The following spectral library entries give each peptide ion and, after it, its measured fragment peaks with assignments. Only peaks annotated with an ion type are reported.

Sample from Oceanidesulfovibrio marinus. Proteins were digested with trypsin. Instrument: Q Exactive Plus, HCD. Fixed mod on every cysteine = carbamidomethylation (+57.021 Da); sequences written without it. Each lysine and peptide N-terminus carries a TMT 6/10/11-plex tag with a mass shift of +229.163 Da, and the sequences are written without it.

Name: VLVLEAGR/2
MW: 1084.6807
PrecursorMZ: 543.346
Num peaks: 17
112.087 13 immonium R-NH3
158.092 34 y(1)-NH3
175.119 75 y(1)
215.114 19 y(2)-NH3
230.170 100 intact tag
286.150 15 y(3)-NH3
301.243 26 a(1)
303.177 66 y(3)
329.238 46 b(1)
442.322 31 b(2)
541.391 36 b(3)
545.303 14 y(5)
644.372 14 y(6)
654.474 24 b(4)
757.456 38 y(7)
783.516 40 b(5)
854.557 9 b(6)
Conf.: almost certain, 99%

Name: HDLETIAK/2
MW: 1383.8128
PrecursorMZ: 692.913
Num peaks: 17
230.170 100 intact tag
339.234 11 a(1)
367.228 36 b(1)
376.275 44 y(1)
447.312 42 y(2)
482.255 70 b(2)
560.395 11 y(3)
595.339 17 b(3)
661.444 27 y(4)
683.903 36 parent-H2O(2+)
724.382 24 b(4)
790.487 16 y(5)
825.430 13 b(5)
903.570 37 y(6)
938.513 12 b(6)
1009.552 9 b(7)
1018.597 28 y(7)
Conf.: almost certain, 99%

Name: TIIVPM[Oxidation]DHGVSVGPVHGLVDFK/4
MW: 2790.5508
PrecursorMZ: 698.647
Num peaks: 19
110.071 100 immonium H
195.087 14 int HG
230.170 69 intact tag
376.275 60 y(1)
522.804 33 y(7)(2+)
523.344 72 y(2)
557.385 18 b(3)
629.011 13 b(16)(3+)
638.370 51 y(3)
648.018 37 b(17)(3+)
654.864 14 b(10)(2+)
656.453 38 b(4)
682.646 13 parent-CH4SO(4+)
682.898 18 parent-CH4SO(4+) iso1
737.439 37 y(4)
776.425 26 b(13)(2+)
850.524 15 y(5)
874.484 31 b(15)(2+)
907.545 46 y(6)
Conf.: almost certain, 99%

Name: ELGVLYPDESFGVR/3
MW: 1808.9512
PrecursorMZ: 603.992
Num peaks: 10
120.081 22 immonium F
136.076 100 immonium Y
175.119 67 y(1)
230.170 28 intact tag
529.319 15 b(3)
628.386 56 b(4)
694.353 17 y(6)
741.471 49 b(5)
809.379 17 y(7)
906.430 37 y(8)
Conf.: almost certain, 99%